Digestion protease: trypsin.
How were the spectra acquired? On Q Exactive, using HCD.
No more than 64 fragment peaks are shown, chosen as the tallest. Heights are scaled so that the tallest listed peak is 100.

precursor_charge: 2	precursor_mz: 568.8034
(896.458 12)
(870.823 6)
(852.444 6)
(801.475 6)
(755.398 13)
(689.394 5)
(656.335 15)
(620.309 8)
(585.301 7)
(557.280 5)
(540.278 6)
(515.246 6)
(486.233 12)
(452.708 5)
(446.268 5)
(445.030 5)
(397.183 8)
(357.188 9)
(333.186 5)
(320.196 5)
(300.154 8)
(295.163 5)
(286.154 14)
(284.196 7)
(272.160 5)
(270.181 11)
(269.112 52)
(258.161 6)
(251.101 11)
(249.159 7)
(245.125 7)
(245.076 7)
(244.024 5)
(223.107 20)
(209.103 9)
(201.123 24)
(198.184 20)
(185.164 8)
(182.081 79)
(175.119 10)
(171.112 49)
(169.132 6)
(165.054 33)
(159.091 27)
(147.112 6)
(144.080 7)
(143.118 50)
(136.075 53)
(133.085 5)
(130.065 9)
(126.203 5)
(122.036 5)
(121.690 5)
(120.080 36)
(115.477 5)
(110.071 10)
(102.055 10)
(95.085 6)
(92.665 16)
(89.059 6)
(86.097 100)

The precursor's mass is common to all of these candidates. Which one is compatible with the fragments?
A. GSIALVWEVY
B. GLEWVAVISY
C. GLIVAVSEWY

Candidate B. Matches among the b and y ions: 1 for A, 8 for B and 3 for C.

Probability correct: 99%
Annotated peaks: 182.081 (y1 +Y), 269.112 (y2 +S), 171.112 (b2 +GL), 300.154 (b3 +E), 486.233 (b4 +W), 585.301 (b5 +V), 656.335 (b6 +A), 755.398 (b7 +V), 251.101 (y2-18), 143.118 (a2), 272.160 (a3), 201.123 (int IS), 258.161 (int WV-28), 270.181 (int VAV), 284.196 (int AVI), 286.154 (int WV), 357.188 (int WVA), 86.097 (immonium L/I), 102.055 (immonium E), 136.075 (immonium Y), 159.091 (immonium W)